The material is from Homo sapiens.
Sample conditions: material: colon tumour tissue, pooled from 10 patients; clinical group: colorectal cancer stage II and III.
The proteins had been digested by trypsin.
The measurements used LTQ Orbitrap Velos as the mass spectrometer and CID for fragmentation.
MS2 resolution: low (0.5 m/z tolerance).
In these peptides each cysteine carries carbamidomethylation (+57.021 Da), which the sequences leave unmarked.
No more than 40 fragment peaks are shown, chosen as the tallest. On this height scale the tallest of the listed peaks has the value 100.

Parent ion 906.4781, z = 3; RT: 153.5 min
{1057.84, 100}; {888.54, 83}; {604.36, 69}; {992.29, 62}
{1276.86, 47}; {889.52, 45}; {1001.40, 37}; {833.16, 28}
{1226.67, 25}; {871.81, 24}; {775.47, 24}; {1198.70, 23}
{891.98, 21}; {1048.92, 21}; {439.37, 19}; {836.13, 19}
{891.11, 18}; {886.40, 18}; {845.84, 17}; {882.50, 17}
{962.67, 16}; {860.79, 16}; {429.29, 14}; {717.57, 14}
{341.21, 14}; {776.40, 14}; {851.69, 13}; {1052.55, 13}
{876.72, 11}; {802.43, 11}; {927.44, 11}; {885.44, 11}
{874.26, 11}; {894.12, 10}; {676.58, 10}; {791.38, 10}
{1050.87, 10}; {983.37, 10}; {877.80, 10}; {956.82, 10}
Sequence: DVGFGSLVIPGGSVASNLATSALPAGNVF
Conf.: tentative, 60%
Alternative assignments: none
Neutral mass: 2716.412 Da
Identified fragments:
{1057.84, 100} [b23^2]; {888.54, 83} [b9]; {604.36, 69} [y6]; {992.29, 62} [b22-H2O^2]
{1276.86, 47} [b28^2]; {889.52, 45} [b9 13C]; {1001.40, 37} [b22^2]; {833.16, 28} [?]
{1226.67, 25} [?]; {871.81, 24} [b19^2]; {775.47, 24} [b8]; {1198.70, 23} [?]
{891.98, 21} [?]; {1048.92, 21} [?]; {439.37, 19} [?]; {836.13, 19} [b18^2]
{891.11, 18} [?]; {886.40, 18} [?]; {845.84, 17} [?]; {882.50, 17} [?]
{962.67, 16} [?]; {860.79, 16} [?]; {429.29, 14} [?]; {717.57, 14} [y7]
{341.21, 14} [?]; {776.40, 14} [b8 13C]; {851.69, 13} [?]; {1052.55, 13} [?]
{876.72, 11} [?]; {802.43, 11} [?]; {927.44, 11} [?]; {885.44, 11} [?]
{874.26, 11} [?]; {894.12, 10} [?]; {676.58, 10} [?]; {791.38, 10} [?]
{1050.87, 10} [?]; {983.37, 10} [?]; {877.80, 10} [?]; {956.82, 10} [b21-H2O^2]